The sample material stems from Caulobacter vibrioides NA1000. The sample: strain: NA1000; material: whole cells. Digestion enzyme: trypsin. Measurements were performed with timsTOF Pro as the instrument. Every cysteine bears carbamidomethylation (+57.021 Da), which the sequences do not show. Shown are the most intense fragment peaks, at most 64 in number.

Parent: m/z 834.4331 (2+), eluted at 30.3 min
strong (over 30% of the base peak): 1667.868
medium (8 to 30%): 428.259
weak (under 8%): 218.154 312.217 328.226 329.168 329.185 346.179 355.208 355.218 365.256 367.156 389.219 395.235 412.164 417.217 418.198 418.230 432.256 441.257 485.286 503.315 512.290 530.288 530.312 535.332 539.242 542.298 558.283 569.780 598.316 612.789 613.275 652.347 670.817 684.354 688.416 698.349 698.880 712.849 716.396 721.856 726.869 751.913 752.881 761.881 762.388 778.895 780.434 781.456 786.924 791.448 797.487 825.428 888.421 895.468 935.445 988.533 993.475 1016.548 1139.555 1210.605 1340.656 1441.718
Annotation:
- y(2) +AK, 218.154
- y(3) +H, 355.208
- y(6) +PAE, 652.347
- y(7) +K, 780.434
- y(8) +D, 895.468
- y(10)++ +GW, 569.780
- y(12) +MA, 1340.656
- y(12)++, 670.817
- b(3) +LLT, 328.226
- b(8), 888.421
- y(13)-NH3++, 712.849
- b(4)-H2O, 441.257
- b(5)-H2O, 512.290
- b(14)-NH3++, 752.881
- precursor-H2O++, 825.428
- precursor, 1667.868
Suggested sequence: LLTMAGWDKPAEHAK
Confidence: very high, 99%
Share of listed intensity explained: 55%
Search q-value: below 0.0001
Protein match: Zinc metalloprotease (CCNA_03619, A0A0H3CCN8)
Taxon: Caulobacter vibrioides
Measured neutral mass: 1666.852 Da
Order not fixed by the main ion series: L1-T3, M4-A5, G6-W7, P10-E12, A14-K15